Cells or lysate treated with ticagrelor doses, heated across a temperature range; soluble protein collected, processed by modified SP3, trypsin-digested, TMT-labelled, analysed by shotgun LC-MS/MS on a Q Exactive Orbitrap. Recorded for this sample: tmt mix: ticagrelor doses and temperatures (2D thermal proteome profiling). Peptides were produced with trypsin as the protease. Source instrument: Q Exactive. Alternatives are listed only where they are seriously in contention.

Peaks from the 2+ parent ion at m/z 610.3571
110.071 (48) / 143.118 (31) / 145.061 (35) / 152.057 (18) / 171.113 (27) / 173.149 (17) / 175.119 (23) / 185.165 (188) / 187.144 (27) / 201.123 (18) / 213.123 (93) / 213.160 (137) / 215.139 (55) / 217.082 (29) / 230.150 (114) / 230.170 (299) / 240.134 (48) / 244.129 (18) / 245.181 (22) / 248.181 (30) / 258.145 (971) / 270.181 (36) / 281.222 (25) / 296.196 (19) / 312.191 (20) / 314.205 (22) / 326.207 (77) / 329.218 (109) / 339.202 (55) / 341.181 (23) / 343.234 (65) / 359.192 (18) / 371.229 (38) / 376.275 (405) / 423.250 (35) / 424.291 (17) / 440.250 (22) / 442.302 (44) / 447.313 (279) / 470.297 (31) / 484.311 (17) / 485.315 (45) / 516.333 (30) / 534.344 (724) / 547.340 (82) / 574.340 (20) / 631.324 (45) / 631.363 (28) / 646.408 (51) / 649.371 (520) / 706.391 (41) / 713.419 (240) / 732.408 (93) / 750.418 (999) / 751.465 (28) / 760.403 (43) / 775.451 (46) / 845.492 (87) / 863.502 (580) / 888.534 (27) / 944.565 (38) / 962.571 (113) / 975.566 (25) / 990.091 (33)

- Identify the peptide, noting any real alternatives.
  SGIVLTDSAK[TMT6plex], confident, 99%

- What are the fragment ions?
  143.12 (internal-GI-CO) | 145.06 (b2) | 171.11 (internal-GI) | 185.17 (internal-IV-CO) | 187.14 (internal-LT-CO) | 213.16 (internal-IV) | 215.14 (internal-LT) | 217.08 (internal-TD) | 230.15 (a3) | 230.17 (tag ion) | 240.13 (b3-H2O) | 258.15 (b3) | 270.18 (internal-GIV) | 296.20 (internal-VLT-H2O) | 314.21 (internal-VLT) | 339.20 (b4-H2O) | 376.28 (y1) | 423.25 (y6-H2O^2+) | 442.30 (a5) | 447.31 (y2) | 470.30 (b5) | 516.33 (y3-H2O) | 534.34 (y3) | 631.36 (y4-H2O) | 649.37 (y4) | 732.41 (y5-H2O) | 750.42 (y5) | 845.49 (y6-H2O) | 863.50 (y6) | 944.57 (y7-H2O) | 962.57 (y7)

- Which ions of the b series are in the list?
  b2, b3 and b5.